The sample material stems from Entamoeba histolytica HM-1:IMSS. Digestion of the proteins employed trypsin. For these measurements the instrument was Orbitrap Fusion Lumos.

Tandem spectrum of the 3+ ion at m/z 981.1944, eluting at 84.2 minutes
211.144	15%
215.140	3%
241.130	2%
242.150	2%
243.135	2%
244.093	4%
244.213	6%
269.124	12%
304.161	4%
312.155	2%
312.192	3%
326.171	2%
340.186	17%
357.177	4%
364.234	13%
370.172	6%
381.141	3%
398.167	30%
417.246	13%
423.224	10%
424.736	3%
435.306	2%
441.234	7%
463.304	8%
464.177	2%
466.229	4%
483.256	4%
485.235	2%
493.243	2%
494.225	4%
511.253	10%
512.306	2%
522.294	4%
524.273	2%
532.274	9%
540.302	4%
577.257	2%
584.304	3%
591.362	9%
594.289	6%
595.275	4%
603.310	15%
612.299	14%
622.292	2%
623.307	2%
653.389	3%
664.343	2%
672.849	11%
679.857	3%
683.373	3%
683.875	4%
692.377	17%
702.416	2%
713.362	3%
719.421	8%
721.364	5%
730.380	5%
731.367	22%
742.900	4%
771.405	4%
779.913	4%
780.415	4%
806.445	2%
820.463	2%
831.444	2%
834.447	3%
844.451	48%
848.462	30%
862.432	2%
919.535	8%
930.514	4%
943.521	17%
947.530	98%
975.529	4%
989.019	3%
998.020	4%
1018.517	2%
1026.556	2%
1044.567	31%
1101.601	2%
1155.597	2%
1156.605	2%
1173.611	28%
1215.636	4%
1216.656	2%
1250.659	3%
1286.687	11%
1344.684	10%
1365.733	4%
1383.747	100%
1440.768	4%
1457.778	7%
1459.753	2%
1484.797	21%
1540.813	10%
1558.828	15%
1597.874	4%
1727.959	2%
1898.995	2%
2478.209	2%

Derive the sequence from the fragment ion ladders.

Precursor (3+) at m/z 981.1944: neutral mass 2940.561 Da.

The y series goes from the C-terminus, and its starting value is water plus a proton (19.018):
y2 304.161: +285.143 = tentatively E + R, or V + W, order unknown
y3 417.246: +113.085 = L/I
y4 532.274: +115.028 = D
y5 603.310: +71.036 = A
y6 731.367: +128.057 = Q
y7 844.451: +113.084 = L/I
y8 943.521: +99.070 = V
y10 1173.611: +230.090 = tentatively E + T, or M + V, order unknown
y11 1286.687: +113.076 = L/I
y12 1383.747: +97.060 = P
y13 1484.797: +101.050 = T
y14 1597.874: +113.077 = L/I
Remaining mass between the last y ion and MH+: 1343.69 = a gap (residues unknown)

We read the b series from the N-terminus, starting from a proton (1.007):
b? 364.234: +363.227 = a gap (residues unknown)
b? 463.304: +99.070 = V
b? 591.362: +128.058 = Q
b? 719.421: +128.059 = Q
b? 848.462: +129.041 = E
b? 947.530: +99.068 = V
b? 1101.601: +154.071 = tentatively G + P, order unknown
b? 1215.636: +114.035 = N
b? 1344.684: +129.048 = E
b? 1457.778: +113.094 = L/I
b? 1558.828: +101.050 = T

Partial sequence: <363.227>VQQEV<154.071>NELTPL<230.090>VLQADL<285.143>. Any L could be I.

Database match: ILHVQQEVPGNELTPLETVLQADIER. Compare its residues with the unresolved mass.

Gap 363.227 -> ILH (363.227)
Gap 154.071 -> PG (154.074)
Gap 230.090 -> ET (230.090)
Gap 285.143 -> ER (285.144)
Whole peptide: calculated 2940.556 Da, measured 2940.561.

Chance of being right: 99%
Peak identities:
int. PL 211.144
int. LT 215.140
int. LQ 242.150
int. EL 243.135
int. NE 244.093
int. PGN 269.124
y2 304.161
int. LTP 312.192
int. EVP 326.171
int. PLE 340.186
int. QEV 357.177
b3 364.234
int. PGNE 398.167
y3 417.246
b7 2+ 424.736
a4 435.306
int. ELTP 441.234
b4 463.304
int. VQQE 485.235
int. PGNEL 511.253
y4 532.274
int. PLETV 540.302
b5 591.362
y5 603.310
int. PGNELT 612.299
int. PLETVL 653.389
b12-NH3 2+ 664.343
b12 2+ 672.849
y12-H2O 2+ 683.373
y12-H2O 2+ isotope 683.875
y12 2+ 692.377
y6-H2O 713.362
b6 719.421
y6 731.367
y13 2+ 742.900
b14-NH3 2+ 771.405
b14 2+ 779.913
b14 2+ isotope 780.415
a7 820.463
b7-NH3 831.444
y7 844.451
b7 848.462
a8 919.535
b8-NH3 930.514
y8 943.521
b8 947.530
y18-H2O 2+ 989.019
y18 2+ 998.020
b10 1101.601
y10-H2O 1155.597
y10-H2O isotope 1156.605
y10 1173.611
b11 1215.636
y11 1286.687
b12 1344.684
y12-H2O 1365.733
y12 1383.747
b13 1457.778
y13 1484.797
b14-H2O 1540.813
b14 1558.828
y14 1597.874